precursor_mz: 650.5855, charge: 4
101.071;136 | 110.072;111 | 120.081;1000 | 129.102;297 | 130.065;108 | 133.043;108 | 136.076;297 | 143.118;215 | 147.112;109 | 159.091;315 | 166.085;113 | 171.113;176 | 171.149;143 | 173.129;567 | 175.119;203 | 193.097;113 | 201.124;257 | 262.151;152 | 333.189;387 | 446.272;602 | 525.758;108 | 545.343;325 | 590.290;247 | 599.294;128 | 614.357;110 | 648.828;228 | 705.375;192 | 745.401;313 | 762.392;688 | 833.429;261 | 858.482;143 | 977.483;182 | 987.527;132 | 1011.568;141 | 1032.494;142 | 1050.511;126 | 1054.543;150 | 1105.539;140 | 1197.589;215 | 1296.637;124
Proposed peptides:
#1 VASVGKDEYTFVVVGAGSAGC[+57.0215]VLASR (99%)
Elemental formula: C113H183N31O37S
Calculated monoisotopic mass: 2598.3112 Da
Error: +0.7 ppm
Share of listed intensity explained: 66%
Bond coverage: 14 of 25
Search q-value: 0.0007
Source protein: Choline dehydrogenase, mitochondrial (Chdh, Q8BJ64)
Organism: Mus musculus
Measured neutral mass: 2598.313 Da
Labelled peaks: Imm-F (120.081) | Imm-C(cam) (133.043) | Imm-Y (136.076) | a2 (143.118) | b2 (171.113) | y1 (175.119) | y2 (262.151) | y3 (333.189) | y4 (446.272) | b10^2+ (525.758) | y5 (545.343) | b11-18^2+ (590.290) | b11^2+ (599.294) | b12^2+ (648.828) | y6 (705.375) | y7 (762.392) | y8 (833.429) | y10 (977.483) | b10-18 (1032.494) | b10 (1050.511) | y12 (1105.539) | b11 (1197.589) | b12 (1296.637)

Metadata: Source species: Mus musculus. The protease here was trypsin.